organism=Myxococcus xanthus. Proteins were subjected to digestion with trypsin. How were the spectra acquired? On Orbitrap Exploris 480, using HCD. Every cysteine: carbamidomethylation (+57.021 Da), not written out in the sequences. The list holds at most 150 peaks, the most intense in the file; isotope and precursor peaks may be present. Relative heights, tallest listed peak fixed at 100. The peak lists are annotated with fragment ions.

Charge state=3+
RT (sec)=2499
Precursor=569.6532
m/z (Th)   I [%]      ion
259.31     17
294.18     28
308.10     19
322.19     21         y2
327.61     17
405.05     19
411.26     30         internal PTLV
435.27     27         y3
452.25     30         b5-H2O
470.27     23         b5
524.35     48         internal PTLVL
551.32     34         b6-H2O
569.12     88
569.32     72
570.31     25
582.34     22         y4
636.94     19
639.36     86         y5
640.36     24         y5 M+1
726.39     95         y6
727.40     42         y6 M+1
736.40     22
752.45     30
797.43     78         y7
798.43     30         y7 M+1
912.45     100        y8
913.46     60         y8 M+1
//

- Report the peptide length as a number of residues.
  Peptide length = 16 residues.

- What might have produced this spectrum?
  SAPTLVLIDASGFIFR [99%]